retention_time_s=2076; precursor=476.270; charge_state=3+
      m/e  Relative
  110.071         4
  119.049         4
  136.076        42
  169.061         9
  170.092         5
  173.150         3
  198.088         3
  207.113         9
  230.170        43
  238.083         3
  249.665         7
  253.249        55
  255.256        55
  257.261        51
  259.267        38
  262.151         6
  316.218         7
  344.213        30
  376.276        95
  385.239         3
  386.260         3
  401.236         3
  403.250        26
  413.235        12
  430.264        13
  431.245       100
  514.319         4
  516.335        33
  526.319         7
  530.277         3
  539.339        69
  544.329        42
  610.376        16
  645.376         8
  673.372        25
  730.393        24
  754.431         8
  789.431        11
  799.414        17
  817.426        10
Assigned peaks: 136.076 is immonium Y, 230.170 is cleaved tag, 316.218 is a1+, 344.213 is b1+, 376.276 is y1+, 403.250 is a2+, 413.235 is b2-H2O+, 431.245 is b2+, 516.335 is a3+, 526.319 is b3-H2O+, 539.339 is y2+, 544.329 is b3+, 610.376 is y3+, 645.376 is a4+, 673.372 is b4+, 730.393 is b5+, 754.431 is y5+, 789.431 is a6+, 799.414 is b6-H2O+, 817.426 is b6+
Match: [TMT6plex]-NSIEGSAYK[TMT6plex]
Match probability: 99%
Formula: C57[13C]8H105N13[15N]2O20; Cleavages seen: 8 of 8; Residues whose order the peaks leave open: none

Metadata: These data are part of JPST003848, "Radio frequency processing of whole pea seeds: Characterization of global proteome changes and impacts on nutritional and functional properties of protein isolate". The sample was prepared from Lathyrus oleraceus subsp. oleraceus. Experimental condition: material: seed protein isolate. Digestion was done with trypsin. Instrument: Q Exactive.